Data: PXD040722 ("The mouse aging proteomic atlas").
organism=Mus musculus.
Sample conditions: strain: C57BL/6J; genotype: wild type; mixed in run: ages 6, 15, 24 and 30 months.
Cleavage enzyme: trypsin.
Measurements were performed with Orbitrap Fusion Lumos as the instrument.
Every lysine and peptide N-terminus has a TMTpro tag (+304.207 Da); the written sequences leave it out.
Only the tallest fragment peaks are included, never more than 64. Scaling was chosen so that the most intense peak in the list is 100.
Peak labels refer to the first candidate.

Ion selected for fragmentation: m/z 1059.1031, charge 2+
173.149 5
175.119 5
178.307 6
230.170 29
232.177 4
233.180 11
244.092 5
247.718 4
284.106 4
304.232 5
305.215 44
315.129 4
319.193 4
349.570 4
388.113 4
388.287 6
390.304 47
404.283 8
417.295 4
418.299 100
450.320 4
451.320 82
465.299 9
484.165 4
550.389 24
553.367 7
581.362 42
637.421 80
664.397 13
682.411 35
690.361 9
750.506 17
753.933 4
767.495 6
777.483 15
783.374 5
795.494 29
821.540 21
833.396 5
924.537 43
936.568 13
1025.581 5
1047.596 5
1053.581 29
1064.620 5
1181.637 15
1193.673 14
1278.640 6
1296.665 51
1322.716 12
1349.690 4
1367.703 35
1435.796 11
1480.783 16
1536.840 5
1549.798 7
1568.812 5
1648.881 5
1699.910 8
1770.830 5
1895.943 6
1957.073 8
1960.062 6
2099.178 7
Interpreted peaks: 451.320 = y1 +K; 550.389 = y2 +V; 637.421 = y3 +S; 750.506 = y4 +I; 821.540 = y5 +A; 936.568 = y6 +D; 1064.620 = y7 +Q; 1193.673 = y8 +E; 1322.716 = y9 +E; 1435.796 = y10 +L; 1536.840 = y11 +T; 1699.910 = y12 +Y; 418.299 = b1 +I; 581.362 = b2 +Y; 682.411 = b3 +T; 795.494 = b4 +L; 924.537 = b5 +E; 1053.581 = b6 +E; 1181.637 = b7 +Q; 1296.665 = b8 +D; 1367.703 = b9 +A; 1480.783 = b10 +I; 1047.596 = y7-NH3; 664.397 = b3-H2O; 777.483 = b4-H2O; 1349.690 = b9-H2O; 1549.798 = b11-H2O; 1648.881 = b12-H2O; 390.304 = a1; 553.367 = a2; 767.495 = a4; 1025.581 = a6; 244.092 = internal QD; 315.129 = internal QDA; 305.215 = cleaved tag
Assignment: IYTLEEQDAISVK
Reliability: confident, 99%
Other candidates: none
Molecular formula: C83[13C]14H159N17[15N]4O30
Error: +0.2 ppm
Share of listed intensity explained: 82%
Cleavages seen: 12 of 12
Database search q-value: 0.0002
Source protein: Acetyl-coenzyme A thioesterase (Acot12, Q9DBK0)
Location: 380-392
Stretches of unproven order: none